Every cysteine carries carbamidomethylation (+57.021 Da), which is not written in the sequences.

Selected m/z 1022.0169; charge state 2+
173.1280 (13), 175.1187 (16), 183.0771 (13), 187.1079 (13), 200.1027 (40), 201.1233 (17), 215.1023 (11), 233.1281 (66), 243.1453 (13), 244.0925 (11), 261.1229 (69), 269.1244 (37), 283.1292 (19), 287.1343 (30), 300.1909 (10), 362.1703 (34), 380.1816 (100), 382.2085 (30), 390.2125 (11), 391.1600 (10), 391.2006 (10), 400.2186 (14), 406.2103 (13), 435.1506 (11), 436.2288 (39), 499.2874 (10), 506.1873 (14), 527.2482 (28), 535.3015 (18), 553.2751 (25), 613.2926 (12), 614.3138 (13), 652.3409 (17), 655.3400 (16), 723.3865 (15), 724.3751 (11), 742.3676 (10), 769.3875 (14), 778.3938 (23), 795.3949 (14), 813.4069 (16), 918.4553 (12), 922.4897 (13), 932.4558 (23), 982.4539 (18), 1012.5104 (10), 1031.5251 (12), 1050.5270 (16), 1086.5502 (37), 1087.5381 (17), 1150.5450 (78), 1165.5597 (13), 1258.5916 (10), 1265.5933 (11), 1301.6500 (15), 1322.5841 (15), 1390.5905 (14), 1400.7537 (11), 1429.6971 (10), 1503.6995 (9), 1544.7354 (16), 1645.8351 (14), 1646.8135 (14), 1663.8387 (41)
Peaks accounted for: 175.1187 is y1 +R, 1031.5251 is y8, 1301.6500 is y11 +AQA, 1544.7354 is y13 +EN, 287.1343 is b3 +SAQ, 499.2874 is b5 +VI, 742.3676 is b7 +EN, 813.4069 is b8 +A, 1012.5104 is b10 +QA, 655.3400 is y5-H2O, 269.1244 is b3-H2O, 724.3751 is b7-H2O, 795.3949 is b8-H2O
Ranking:
1) SAQVIENAQAMARQLQER | 0.35

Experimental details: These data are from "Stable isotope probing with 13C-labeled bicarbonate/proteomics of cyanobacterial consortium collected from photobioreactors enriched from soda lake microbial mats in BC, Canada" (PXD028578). Taxon: Phormidium sp. OSCR. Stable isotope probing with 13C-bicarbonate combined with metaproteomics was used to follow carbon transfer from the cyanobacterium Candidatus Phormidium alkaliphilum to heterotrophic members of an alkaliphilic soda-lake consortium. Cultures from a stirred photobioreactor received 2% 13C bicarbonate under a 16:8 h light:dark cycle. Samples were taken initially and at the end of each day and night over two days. Sample conditions: material: cell pellet; treatment: 13C-bicarbonate (2% 13C); setting: stirred photobioreactor, 16:8 h light:dark. Peptides were produced with trypsin as the protease. Setup: Q Exactive, HCD.